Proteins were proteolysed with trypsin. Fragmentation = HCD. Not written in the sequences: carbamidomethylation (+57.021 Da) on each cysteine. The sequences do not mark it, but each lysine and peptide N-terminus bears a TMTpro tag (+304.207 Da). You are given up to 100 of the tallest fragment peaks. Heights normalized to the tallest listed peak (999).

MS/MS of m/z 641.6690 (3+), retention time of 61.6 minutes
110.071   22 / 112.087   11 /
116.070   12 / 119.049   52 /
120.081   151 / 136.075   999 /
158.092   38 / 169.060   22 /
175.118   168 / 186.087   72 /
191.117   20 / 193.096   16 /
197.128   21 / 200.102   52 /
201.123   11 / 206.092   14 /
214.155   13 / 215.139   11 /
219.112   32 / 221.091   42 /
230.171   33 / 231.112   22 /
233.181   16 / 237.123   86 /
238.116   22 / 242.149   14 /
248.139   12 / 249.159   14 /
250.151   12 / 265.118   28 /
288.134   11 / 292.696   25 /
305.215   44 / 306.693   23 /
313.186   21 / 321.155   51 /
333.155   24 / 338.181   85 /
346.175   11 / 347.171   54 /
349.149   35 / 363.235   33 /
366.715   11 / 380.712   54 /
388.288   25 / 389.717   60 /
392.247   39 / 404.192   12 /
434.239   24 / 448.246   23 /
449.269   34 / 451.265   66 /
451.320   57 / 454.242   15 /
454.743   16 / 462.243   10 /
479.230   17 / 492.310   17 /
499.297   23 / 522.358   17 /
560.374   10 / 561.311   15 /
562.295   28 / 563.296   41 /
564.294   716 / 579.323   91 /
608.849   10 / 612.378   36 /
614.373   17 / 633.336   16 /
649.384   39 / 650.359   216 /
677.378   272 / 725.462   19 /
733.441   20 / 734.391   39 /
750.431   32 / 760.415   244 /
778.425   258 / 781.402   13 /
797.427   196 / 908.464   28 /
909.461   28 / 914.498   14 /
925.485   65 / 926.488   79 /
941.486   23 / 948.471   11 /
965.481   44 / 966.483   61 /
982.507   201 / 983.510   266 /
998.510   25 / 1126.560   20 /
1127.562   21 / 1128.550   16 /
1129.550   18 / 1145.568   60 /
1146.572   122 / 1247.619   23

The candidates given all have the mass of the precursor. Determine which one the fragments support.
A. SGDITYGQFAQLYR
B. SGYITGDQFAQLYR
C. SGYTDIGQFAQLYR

A, peptide SGDITYGQFAQLYR. b and y ions matched to peaks: 17 for A, 11 for B and 13 for C.

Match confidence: very high, 99%
Assignments:
Imm-R-17	112.09
Imm-F	120.08
Imm-Y	136.08
y1-17	158.09
y1	175.12
int(GQ)	186.09
int(FA-28)	191.12
int(YG-28)	193.10
int(IT-18)	197.13
int(AQ)	200.10
int(QL-28)	214.16
int(IT)	215.14
int(FA)	219.11
int(YG)	221.09
int(TY-28)	237.12
int(QL)	242.15
int(TY)	265.12
whole tag	305.22
int(AQL)	313.19
y2-17	321.16
int(GQF)	333.16
y2	338.18
int(QFA)	347.17
int(YGQ)	349.15
b1	392.25
int(GQFA)	404.19
y3-17	434.24
b2	449.27
y3	451.27
y4-18	561.31
y4-17	562.30
b3	564.29
y4	579.32
y5-17	633.34
a4	649.38
y5	650.36
b4	677.38
a5	750.43
b5-18	760.42
b5	778.43
y6	797.43
y7-17	908.46
y7-17 iso1	909.46
y7	925.49
b6	941.49
y8-17	965.48
y8	982.51
b7	998.51
b8	1126.56
b8 iso1	1127.56
y9-17	1128.55
y9-17 iso1	1129.55
y9	1145.57